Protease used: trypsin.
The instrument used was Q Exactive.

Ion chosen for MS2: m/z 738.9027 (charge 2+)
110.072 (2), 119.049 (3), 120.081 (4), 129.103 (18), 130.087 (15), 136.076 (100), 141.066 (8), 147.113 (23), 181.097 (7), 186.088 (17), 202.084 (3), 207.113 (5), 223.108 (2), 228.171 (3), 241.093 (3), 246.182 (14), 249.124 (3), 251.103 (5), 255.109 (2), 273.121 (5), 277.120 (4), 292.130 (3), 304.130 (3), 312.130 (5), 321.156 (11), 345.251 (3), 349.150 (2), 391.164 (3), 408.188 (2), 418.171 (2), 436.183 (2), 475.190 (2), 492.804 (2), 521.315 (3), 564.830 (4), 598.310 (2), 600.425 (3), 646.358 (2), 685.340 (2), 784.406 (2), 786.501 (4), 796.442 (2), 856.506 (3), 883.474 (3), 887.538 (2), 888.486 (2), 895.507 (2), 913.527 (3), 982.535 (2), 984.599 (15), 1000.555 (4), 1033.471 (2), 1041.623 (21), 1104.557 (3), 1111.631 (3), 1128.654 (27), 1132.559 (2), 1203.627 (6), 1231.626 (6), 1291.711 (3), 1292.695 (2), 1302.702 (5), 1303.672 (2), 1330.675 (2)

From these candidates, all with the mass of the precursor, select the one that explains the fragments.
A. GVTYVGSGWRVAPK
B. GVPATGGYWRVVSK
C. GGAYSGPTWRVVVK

Option C, GGAYSGPTWRVVVK.

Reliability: confident, 99%
Fragment annotation: 129.103 -> y1-H2O, 130.087 -> y1-NH3, 136.076 -> Y immonium, 147.113 -> y1, 186.088 -> b3, 223.108 -> internal YS-CO, 228.171 -> y2-H2O, 246.182 -> y2, 251.103 -> internal YS, 292.130 -> internal GAY, 321.156 -> a4, 345.251 -> y3, 349.150 -> b4, 408.188 -> a5, 418.171 -> b5-H2O, 436.183 -> b5, 475.190 -> b6-H2O, 492.804 -> y8^2, 521.315 -> y9^2, 564.830 -> y10^2, 600.425 -> y5, 646.358 -> y11^2, 786.501 -> y6, 887.538 -> y7, 984.599 -> y8, 1041.623 -> y9, 1104.557 -> a11, 1111.631 -> y10-NH3, 1128.654 -> y10, 1132.559 -> b11, 1203.627 -> a12, 1231.626 -> b12, 1291.711 -> y11